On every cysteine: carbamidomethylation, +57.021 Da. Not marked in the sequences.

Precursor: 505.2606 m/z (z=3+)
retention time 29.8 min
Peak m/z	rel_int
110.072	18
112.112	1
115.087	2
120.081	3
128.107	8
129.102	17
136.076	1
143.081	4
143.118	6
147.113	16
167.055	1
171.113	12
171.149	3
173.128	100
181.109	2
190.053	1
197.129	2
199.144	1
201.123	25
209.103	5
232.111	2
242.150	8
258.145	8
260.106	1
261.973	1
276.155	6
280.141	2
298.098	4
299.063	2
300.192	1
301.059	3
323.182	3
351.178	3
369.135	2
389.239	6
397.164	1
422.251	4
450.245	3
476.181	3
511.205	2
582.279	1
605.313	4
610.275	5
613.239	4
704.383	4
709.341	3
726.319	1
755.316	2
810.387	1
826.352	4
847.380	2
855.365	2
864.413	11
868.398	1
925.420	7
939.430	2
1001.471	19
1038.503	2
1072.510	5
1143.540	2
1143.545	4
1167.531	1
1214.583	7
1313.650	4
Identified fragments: 147.113 = y1 +K, 276.155 = y2 +E, 389.239 = y3 +L, 605.313 = y5 +TD, 704.383 = y6 +V, 864.413 = y7 +C, 1001.471 = y8 +H, 1072.510 = y9 +A, 1143.545 = y10 +A, 1214.583 = y11 +A, 1313.650 = y12 +V, 201.123 = b2 +TV, 300.192 = b3 +V, 810.387 = b8, 129.102 = y1-H2O, 258.145 = y2-H2O, 847.380 = y7-NH3, 173.128 = a2, 115.087 = int(AA-CO), 143.081 = int(AA), 143.118 = int(VA-CO), 171.113 = int(VA), 171.149 = int(VV-CO), 181.109 = int(AH-CO), 199.144 = int(VV), 209.103 = int(AH), 232.111 = int(CV-CO), 242.150 = int(VAA), 260.106 = int(CV), 280.141 = int(AAH), 298.098 = int(HC), 351.178 = int(AAAH), 369.135 = int(AHC), 397.164 = int(HCV), 476.181 = int(CVTD), 110.072 = immonium H
Call: TVVAAAHCVTDLEK
Posterior probability: 0.99
Molecular formula: C64H108N18O22S; Precursor mass error: -0.4 ppm; Explained intensity: 81%; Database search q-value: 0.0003; Observed mass: 1512.760 Da; Order taken from the database: T1-V2, T10-D11

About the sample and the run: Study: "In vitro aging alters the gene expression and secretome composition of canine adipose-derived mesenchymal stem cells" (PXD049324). Species: Canis lupus familiaris. Recorded for this sample: strain: adipose-derived mesenchymal stem cells; material: secretome (conditioned culture medium); health: healthy donor; medium: serum-free DMEM low glucose, 48 h; extract: TCA/deoxycholate protein precipitation, trypsin digest. For digestion, trypsin was used. What were the spectra measured on? Q Exactive Plus.